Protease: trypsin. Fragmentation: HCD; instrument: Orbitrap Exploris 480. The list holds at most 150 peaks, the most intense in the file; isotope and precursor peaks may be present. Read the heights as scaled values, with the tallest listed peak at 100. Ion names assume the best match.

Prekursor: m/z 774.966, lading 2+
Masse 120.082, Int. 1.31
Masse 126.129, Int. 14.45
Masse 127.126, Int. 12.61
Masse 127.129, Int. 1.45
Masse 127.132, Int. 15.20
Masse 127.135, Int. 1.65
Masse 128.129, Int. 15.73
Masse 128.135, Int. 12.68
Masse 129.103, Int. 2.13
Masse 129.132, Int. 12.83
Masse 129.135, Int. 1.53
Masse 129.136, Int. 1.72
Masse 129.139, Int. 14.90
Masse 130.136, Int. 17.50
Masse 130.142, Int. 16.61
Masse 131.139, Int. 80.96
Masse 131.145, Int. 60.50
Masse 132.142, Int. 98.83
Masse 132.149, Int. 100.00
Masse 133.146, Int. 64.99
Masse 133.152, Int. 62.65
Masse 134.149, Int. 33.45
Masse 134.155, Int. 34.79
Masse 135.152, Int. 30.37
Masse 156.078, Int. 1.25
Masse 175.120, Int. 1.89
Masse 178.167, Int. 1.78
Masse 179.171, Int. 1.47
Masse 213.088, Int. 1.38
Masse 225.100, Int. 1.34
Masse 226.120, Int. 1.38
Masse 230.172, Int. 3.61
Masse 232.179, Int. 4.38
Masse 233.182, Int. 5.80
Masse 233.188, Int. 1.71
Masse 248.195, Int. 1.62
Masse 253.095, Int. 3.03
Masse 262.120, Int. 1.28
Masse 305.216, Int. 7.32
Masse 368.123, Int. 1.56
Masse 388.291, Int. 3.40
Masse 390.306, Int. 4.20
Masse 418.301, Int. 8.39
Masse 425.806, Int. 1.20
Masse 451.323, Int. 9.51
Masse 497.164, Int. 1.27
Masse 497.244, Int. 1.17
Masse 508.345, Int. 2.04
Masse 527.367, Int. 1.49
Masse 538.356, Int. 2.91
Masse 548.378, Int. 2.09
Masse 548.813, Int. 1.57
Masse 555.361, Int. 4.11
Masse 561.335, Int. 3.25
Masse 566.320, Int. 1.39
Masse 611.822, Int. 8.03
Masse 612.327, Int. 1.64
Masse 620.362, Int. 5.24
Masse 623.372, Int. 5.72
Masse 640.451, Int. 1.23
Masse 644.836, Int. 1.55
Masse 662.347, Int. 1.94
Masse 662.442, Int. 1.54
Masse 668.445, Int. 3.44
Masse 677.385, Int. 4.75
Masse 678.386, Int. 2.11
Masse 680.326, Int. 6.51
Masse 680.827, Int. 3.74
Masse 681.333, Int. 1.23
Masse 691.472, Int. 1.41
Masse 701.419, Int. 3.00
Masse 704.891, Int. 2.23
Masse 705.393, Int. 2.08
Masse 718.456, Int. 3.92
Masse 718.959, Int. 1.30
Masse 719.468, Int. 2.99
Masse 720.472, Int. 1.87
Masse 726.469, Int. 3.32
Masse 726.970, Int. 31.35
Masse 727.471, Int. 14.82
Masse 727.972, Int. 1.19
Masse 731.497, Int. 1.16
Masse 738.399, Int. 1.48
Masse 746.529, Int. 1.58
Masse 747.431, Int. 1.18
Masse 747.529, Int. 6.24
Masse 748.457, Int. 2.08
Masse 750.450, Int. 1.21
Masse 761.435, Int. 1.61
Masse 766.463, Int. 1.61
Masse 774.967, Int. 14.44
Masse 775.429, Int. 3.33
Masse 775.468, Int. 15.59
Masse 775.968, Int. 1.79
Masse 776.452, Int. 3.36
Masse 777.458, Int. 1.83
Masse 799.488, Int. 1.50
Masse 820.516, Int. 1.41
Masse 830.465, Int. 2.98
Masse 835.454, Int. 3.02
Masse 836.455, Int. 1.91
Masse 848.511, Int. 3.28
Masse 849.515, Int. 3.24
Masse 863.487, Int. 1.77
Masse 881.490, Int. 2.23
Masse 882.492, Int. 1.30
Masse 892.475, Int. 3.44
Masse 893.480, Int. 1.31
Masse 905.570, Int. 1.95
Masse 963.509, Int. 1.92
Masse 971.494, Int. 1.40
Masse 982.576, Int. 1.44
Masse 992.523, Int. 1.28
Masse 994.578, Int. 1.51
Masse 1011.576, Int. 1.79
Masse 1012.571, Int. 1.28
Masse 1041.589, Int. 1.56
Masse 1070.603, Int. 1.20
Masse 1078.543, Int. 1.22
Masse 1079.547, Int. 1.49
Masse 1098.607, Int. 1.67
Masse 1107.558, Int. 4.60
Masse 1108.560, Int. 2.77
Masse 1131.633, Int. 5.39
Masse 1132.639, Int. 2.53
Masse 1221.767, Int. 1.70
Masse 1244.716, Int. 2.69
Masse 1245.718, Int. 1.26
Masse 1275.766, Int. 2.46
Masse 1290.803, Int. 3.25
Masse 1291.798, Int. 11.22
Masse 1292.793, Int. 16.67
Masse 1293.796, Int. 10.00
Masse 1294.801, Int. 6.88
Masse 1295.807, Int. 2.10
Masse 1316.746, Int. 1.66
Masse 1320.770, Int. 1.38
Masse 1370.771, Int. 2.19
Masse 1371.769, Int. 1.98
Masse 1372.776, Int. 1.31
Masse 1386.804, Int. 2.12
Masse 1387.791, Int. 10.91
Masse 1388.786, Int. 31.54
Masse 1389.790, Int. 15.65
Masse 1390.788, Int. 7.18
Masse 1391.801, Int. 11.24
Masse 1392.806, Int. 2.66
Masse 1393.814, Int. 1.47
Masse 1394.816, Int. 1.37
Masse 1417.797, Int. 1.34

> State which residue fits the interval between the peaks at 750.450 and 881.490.
Spacing 131.040 -> methionine (M), residue mass 131.040.

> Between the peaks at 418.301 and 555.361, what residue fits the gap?
It works out to 137.060, which fits histidine (H) (residue mass 137.059).

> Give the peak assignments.
132.149	tag reporter
132.142	tag reporter
131.139	tag reporter
133.146	tag reporter
133.152	tag reporter
131.145	tag reporter
134.155	tag reporter
134.149	tag reporter
135.152	tag reporter
130.136	tag reporter
130.142	tag reporter
128.129	tag reporter
775.468	precursor^2 iso1
127.132	tag reporter
129.139	tag reporter
126.129	tag reporter
774.967	precursor^2
129.132	tag reporter
128.135	tag reporter
127.126	tag reporter
451.323	y1
418.301	b1
305.216	cleaved tag
1131.633	y7
390.306	a1
555.361	b2
668.445	b3
1132.639	y7 iso1
881.490	y5
508.345	y2
775.968	precursor^2 iso2
129.136	tag reporter
1098.607	b7
127.135	tag reporter
1041.589	b6
129.135	tag reporter
994.578	y6
799.488	b4
527.367	a2
127.129	tag reporter
566.320	y7^2
882.492	y5 iso1
640.451	a3
750.450	y4

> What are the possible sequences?
[TMTpro]-IHLMQNGK[TMTpro] (0.99)